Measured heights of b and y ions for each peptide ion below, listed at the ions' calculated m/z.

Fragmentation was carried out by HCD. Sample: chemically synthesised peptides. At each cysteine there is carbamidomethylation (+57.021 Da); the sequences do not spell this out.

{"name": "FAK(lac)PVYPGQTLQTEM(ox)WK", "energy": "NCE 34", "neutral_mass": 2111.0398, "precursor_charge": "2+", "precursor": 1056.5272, "m_z": [147.113, 219.113, 333.192, 419.229, 710.318, 838.376, 1052.508, 1334.641], "rel": [10.3, 21.3, 12.1, 100.0, 13.9, 7.8, 11.6, 24.8], "label": ["y1+", "b2+", "y2+", "b3+", "y5+", "y6+", "y8+", "y11+"]}

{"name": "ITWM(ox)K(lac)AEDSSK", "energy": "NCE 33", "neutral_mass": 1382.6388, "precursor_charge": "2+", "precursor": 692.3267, "m_z": [147.113, 215.139, 234.145, 321.177, 436.204, 565.246, 636.284, 836.400, 983.435], "rel": [90.4, 64.4, 16.4, 28.1, 26.4, 19.7, 92.5, 100.0, 88.9], "label": ["y1+", "b2+", "y2+", "y3+", "y4+", "y5+", "y6+", "y7+", "y8+"]}

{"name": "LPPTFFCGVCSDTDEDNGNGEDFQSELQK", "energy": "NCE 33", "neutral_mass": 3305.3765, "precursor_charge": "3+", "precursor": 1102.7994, "m_z": [147.113, 211.144, 275.171, 388.255, 517.298, 604.330, 703.381, 863.412, 879.457, 994.484, 1019.502, 1123.527, 1179.533, 1180.548], "rel": [62.4, 35.9, 37.6, 75.8, 28.4, 77.6, 25.8, 41.0, 27.2, 36.4, 100.0, 25.1, 26.0, 91.3], "label": ["y1+", "b2+", "y2+", "y3+", "y4+", "y5+", "b6+", "b7+", "y7+", "y8+", "b9+", "y9+", "b10+", "y10+"]}

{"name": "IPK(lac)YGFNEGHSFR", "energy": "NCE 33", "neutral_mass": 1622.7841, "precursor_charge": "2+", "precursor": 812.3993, "m_z": [175.119, 211.144, 322.187, 409.219, 411.260, 497.230, 525.741, 546.278, 574.324, 603.300, 607.273, 707.331, 732.342, 755.857, 846.385, 993.454, 1050.475, 1213.538, 1302.611, 1413.655, 1510.707], "rel": [13.8, 100.0, 4.4, 8.1, 41.6, 1.9, 2.1, 3.8, 5.3, 16.3, 3.5, 9.3, 6.8, 51.0, 15.4, 9.3, 57.3, 78.3, 3.3, 30.4, 4.8], "label": ["y1+", "b2+", "y2+", "y3+", "b3+", "y8++", "y9++", "y4+", "b4+", "y5+", "y10++", "y11++", "y6+", "y12++", "y7+", "y8+", "y9+", "y10+", "b11+", "y11+", "y12+"]}

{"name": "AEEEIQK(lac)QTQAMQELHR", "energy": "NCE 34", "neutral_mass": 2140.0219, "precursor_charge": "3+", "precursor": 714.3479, "m_z": [175.119, 201.087, 312.178, 330.130, 425.262, 442.724, 459.172, 506.753, 554.305, 557.277, 572.256, 621.306, 682.363, 721.364, 785.394, 813.404, 841.936, 884.441, 900.431, 906.457, 970.978, 1012.499, 1113.547, 1241.606, 1441.722, 1569.780], "rel": [47.7, 100.0, 41.2, 29.9, 25.7, 3.6, 31.0, 2.1, 32.4, 6.6, 9.7, 10.5, 47.6, 28.6, 12.0, 57.7, 14.8, 85.2, 4.5, 3.3, 13.0, 47.7, 90.6, 61.7, 27.0, 5.2], "label": ["y1+", "b2+", "y2+", "b3+", "y3+", "y7++", "b4+", "y8++", "y4+", "y9++", "b5+", "y10++", "y5+", "y11++", "y12++", "y6+", "y13++", "y7+", "b7+", "y14++", "y15++", "y8+", "y9+", "y10+", "y11+", "y12+"]}

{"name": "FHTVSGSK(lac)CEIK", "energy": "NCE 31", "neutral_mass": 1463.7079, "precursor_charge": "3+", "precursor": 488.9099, "m_z": [147.113, 243.129, 260.197, 285.135, 286.645, 358.672, 386.182, 389.239, 447.223, 458.730, 485.251, 538.745, 572.283, 629.304, 659.808, 716.336, 836.418, 893.440], "rel": [100.0, 6.2, 48.6, 57.5, 3.8, 2.4, 28.3, 13.9, 10.9, 0.9, 11.5, 5.0, 19.6, 17.7, 1.9, 18.9, 63.5, 9.5], "label": ["y1+", "b4++", "y2+", "b2+", "b5++", "b7++", "b3+", "y3+", "y7++", "b8++", "b4+", "b9++", "b5+", "b6+", "b11++", "b7+", "y6+", "y7+"]}